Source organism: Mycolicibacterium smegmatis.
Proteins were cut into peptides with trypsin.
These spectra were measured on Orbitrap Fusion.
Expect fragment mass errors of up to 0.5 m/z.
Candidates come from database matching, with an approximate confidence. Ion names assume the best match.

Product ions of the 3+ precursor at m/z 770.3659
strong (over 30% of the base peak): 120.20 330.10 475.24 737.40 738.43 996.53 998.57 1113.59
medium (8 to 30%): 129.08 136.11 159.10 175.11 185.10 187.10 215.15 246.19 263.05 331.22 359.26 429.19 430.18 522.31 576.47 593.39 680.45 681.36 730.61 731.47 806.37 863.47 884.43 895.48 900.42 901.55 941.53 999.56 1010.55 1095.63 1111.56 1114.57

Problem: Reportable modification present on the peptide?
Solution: No modifications to list.

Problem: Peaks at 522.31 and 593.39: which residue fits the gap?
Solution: Delta = 71.08; match: alanine (A) (residue mass 71.04).

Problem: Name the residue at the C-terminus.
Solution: That is arginine (R).

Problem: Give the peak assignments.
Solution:
175.11: y1
246.19: y2
359.26: y3
522.31: y4
593.39: y5
680.45: y6
737.40: y7
884.43: y8
941.53: y9
998.57: y10
1113.59: y11
806.37: b7
120.20: imm(F)
136.11: imm(Y)
681.36: y6 iso1
738.43: y7 iso1
999.56: y10 iso1
1114.57: y11 iso1

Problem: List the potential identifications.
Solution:
  FKQTDADVGSFDGGFGSAYLAR (high, 99%)

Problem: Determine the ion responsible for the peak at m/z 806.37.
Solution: The ion observed at m/z 806.37 is b7. It represents the first 7 residues (FKQTDAD), charge 1+.

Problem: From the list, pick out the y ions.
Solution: y1, y2, y3, y4, y5, y6, y7, y8, y9, y10 and y11.

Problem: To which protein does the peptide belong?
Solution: 1,4-dihydroxy-2-naphthoyl-CoA synthase (menB, A0QRD3), residues 176 to 197.